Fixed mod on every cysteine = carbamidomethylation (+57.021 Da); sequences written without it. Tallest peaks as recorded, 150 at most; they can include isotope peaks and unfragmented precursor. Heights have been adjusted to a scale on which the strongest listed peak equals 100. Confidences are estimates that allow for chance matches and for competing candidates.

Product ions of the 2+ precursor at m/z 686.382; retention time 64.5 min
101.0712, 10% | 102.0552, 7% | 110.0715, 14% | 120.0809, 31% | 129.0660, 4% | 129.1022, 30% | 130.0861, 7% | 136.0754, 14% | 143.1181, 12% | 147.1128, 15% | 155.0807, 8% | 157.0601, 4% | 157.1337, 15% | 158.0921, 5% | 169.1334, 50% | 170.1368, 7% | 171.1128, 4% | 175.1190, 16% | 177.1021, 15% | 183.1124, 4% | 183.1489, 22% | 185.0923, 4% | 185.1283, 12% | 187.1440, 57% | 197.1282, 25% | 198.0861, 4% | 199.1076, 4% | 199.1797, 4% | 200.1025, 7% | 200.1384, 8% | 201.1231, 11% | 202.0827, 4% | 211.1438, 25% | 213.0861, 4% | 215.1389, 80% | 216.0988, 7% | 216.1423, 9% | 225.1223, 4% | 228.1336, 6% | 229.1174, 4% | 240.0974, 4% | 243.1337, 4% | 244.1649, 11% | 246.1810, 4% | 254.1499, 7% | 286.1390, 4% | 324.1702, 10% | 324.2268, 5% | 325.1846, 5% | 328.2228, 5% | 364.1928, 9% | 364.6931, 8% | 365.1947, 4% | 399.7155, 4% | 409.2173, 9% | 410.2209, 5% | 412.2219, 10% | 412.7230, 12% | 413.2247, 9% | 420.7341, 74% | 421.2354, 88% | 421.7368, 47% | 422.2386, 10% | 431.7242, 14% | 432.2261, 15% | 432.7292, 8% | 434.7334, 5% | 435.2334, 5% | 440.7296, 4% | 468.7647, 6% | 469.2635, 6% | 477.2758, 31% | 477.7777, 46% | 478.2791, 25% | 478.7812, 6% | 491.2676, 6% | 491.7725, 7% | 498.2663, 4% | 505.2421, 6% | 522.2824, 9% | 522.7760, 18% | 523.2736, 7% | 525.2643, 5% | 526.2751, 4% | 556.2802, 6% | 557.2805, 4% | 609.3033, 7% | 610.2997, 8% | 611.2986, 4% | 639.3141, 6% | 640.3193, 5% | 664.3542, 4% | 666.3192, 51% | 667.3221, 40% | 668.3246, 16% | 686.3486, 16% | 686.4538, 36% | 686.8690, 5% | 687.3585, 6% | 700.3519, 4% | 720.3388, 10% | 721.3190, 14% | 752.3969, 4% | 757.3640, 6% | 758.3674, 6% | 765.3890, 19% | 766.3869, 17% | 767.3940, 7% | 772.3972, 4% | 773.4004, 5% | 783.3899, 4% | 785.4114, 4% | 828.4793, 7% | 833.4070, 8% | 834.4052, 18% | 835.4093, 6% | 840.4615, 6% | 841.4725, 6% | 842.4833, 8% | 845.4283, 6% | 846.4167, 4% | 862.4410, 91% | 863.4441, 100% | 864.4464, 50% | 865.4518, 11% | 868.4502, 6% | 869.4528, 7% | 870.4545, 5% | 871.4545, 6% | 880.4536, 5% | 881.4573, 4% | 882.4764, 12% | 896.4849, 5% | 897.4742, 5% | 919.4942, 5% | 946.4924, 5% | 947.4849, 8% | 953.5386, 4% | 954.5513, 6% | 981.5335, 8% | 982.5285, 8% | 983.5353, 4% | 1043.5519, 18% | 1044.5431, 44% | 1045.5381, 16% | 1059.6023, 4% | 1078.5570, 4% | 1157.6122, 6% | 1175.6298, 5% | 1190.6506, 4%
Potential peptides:
#1 TIIPLISQ[+0.9840]CTPK (confidence 0.98)
PTMs: deamidation on Q8
Chemical formula: C61H106N14O19S
Theoretical neutral mass: 1370.7479 Da
Share of listed intensity explained: 19%
Cleavages seen: 8 of 11
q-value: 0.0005
Protein: Malate dehydrogenase, mitochondrial (MDH2, P40926)
Position in protein: 204-215
Protein's organism: Homo sapiens
Stretches of unproven order: T1-I2, S7-Q8, C9-T10
Labelled peaks: b2 215.1389, a2 187.1440, y9 1044.5431, y1-H2O 129.1022, b2-H2O 197.1282, y9^2 522.7760, y7 834.4052, y9+i 1045.5381, y1 147.1128, y6 721.3190, y2 244.1649, b2+i 216.1423, y8 947.4849, y1-NH3 130.0861, y9^2+i 523.2736, y4 505.2421, y10 1157.6122, y7+i 835.4093, b3 328.2228, int IIP 324.2268

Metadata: Sample source (organism): Homo sapiens. Label-free LC-MS/MS profiling of the normal human proteome across histologically normal tissues and organs collected at autopsy, combined with biological fluid data from healthy individuals. Tissues were pooled by tissue type and processed in duplicate; the runs here cover two brain regions. Sample details: material: medulla oblongata; clinical group: normal. Enzymatic digestion was performed using trypsin. MS2 spectra: HCD, acquired on Q Exactive HF.